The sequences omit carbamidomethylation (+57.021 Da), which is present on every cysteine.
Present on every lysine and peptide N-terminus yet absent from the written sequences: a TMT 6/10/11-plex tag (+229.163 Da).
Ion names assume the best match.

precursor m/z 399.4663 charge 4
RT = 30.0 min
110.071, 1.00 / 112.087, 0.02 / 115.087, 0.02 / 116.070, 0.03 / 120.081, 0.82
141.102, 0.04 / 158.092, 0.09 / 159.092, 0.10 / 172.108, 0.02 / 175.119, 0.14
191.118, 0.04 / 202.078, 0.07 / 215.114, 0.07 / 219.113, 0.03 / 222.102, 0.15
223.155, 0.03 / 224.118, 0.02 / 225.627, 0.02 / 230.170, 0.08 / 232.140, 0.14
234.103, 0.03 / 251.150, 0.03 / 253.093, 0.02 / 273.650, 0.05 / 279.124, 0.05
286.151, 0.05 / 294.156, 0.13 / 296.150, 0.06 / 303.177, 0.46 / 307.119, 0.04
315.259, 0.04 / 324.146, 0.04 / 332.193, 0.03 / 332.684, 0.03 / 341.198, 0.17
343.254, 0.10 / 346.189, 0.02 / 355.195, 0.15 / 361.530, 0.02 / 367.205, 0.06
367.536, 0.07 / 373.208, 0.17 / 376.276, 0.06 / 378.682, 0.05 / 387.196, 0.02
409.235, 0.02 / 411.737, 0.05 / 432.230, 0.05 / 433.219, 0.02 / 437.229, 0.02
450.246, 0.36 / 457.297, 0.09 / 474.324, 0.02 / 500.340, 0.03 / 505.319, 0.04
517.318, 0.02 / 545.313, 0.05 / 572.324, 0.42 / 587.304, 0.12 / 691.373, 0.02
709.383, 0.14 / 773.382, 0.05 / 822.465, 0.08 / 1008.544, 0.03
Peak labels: y1+ +R at 175.12 | y2+ +G at 232.14 | y3+ +A at 303.18 | y4+ +F at 450.25 | y4++ at 225.63 | y5+ +H at 587.30 | y5++ at 294.16 | y6+ +W at 773.38 | y6++ at 387.20 | b1+ +L at 343.25 | b2+ +N at 457.30 | b3+ +D at 572.32 | b4+ +H at 709.38 | b4++ at 355.20 | b5+ +L at 822.47 | b5++ at 411.74 | b6+ +W at 1008.54 | y1-NH3+ at 158.09 | y2-NH3+ at 215.11 | y3-NH3+ at 286.15 | y4-NH3+ at 433.22 | y6-NH3++ at 378.68 | b4-H2O+ at 691.37 | b4-H2O++ at 346.19 | a1+ at 315.26 | FA-CO internal at 191.12 | FA internal at 219.11 | HL-CO internal at 223.16 | HL internal at 251.15 | DH internal at 253.09 | WH-CO internal at 296.15 | WH internal at 324.15 | HLW internal at 437.23 | imm(H) at 110.07 | imm(R-NH3) at 112.09 | imm(F) at 120.08 | imm(W) at 159.09 | intact tag at 230.17
Likeliest peptide: LNDHLWHFAGR
Match confidence: 99%
Lower-ranked matches: none
Chemical formula: C71[13C]4H108N21[15N]O17 | Calculated mass: 1593.8367 Da | Explained intensity: 79% | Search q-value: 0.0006 | Neutral mass: 1593.836 Da | Order not fixed by the main ion series: none

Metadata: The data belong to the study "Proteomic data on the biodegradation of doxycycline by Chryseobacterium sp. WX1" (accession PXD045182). The material is from Chryseobacterium sp. P567. Conditions of this sample: strain: WX1; material: cells; time: 24 h; medium: doxycycline degradation medium. The digestion used trypsin. Spectra were recorded on Orbitrap Exploris 480 using HCD fragmentation.